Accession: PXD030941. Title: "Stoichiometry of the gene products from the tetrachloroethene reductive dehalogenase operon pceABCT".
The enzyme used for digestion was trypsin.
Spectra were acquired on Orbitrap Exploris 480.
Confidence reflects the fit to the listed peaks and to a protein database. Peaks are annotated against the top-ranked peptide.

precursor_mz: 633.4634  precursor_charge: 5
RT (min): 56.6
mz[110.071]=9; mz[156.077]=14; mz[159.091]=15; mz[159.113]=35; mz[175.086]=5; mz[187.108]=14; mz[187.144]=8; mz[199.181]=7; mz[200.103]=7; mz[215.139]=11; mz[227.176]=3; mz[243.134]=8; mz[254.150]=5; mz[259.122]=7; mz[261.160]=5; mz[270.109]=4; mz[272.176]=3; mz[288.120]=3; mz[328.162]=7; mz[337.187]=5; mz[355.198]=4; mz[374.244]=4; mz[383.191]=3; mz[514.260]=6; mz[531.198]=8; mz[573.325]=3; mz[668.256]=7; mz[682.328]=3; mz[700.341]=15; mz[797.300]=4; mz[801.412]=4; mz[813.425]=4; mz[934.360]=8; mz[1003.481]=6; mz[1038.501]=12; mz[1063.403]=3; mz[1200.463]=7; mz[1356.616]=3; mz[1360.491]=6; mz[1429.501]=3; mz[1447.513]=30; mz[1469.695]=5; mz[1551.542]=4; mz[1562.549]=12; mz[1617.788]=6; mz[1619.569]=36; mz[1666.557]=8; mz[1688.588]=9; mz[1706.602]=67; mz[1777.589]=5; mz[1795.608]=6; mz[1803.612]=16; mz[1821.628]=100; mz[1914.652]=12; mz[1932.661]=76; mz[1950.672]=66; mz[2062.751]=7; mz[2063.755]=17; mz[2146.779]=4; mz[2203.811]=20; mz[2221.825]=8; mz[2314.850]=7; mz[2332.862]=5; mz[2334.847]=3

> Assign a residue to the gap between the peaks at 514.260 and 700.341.
They sit 186.081 apart, and that matches tryptophan (W) (residue mass 186.079).

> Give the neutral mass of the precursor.
Mass (neutral) 3162.281 Da, computed as (m/z − 1.00728) × 5.

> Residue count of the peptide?
It contains 27 residues.

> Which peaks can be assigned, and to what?
156.077: y1; 531.198: y4; 668.256: y5; 797.300: y6; 934.360: y7; 1063.403: y8; 1200.463: y9; 1360.491: y10; 1447.513: y11; 1562.549: y12; 1619.569: y13; 1706.602: y14; 1821.628: y15; 1950.672: y16; 2063.755: y17; 2221.825: y19; 187.108: b2; 514.260: b5; 700.341: b6; 813.425: b7; 1429.501: y11-H2O; 1688.588: y14-H2O; 1803.612: y15-H2O; 1932.661: y16-H2O; 2146.779: y18-H2O; 2203.811: y19-H2O; 2332.862: y20-H2O; 682.328: b6-H2O; 159.113: a2; 187.144: int(TL-CO); 200.103: int(AQ); 215.139: int(TL); 243.134: int(LE); 270.109: int(EGT-H2O); 288.120: int(EGT); 328.162: int(AQQ); 110.071: immonium H; 159.091: immonium W

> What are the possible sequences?
SVAQQWLEGTLEDSGDSC(+57.02)HEHEHSC(+57.02)QH - near certain, 99%

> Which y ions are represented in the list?
y1, y4, y5, y6, y7, y8, y9, y10, y11, y12, y13, y14, y15, y16, y17 and y19.